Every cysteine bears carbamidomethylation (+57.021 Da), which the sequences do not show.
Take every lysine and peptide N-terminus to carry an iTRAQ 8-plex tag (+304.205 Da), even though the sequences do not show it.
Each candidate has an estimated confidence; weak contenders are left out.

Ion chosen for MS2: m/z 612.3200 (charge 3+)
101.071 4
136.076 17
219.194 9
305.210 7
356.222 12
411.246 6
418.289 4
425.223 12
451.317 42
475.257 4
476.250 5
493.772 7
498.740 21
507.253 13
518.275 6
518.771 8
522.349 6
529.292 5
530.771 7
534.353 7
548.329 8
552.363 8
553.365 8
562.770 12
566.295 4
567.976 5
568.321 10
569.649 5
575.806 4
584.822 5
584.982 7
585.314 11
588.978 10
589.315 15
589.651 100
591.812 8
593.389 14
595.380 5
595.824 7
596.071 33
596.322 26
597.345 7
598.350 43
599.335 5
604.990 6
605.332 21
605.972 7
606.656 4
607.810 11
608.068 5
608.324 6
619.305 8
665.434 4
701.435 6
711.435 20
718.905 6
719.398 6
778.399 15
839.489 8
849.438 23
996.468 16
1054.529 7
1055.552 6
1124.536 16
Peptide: GWTEAM[Oxidation]QLM[Oxidation]K [0.90]
Mods: oxidation on M6 and oxidation on M9; Error: -10.7 ppm; Matched intensity: 30%; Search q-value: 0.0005; Species: Phaeodactylum tricornutum; Observed mass: 1833.938 Da; Stretches of unproven order: G1-E4
Peaks accounted for: 598.350 y2+; 451.317 y1+; 849.438 b5+; 711.435 y3+; 996.468 b6+; 1124.536 b7+; 778.399 b4+; 356.222 y3++; 839.489 y4+; 493.772 y5++; 305.210 cleaved tag; 534.353 y2-CH4SO+; 529.292 y6++; 101.071 imm. Q; 606.656 parent-NH3+++

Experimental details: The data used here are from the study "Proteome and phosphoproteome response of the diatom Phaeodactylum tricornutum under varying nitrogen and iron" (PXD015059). The specimen is from Phaeodactylum tricornutum. The sample: material: cells. Enzyme used for proteolysis: trypsin. Spectra from LTQ Orbitrap Velos.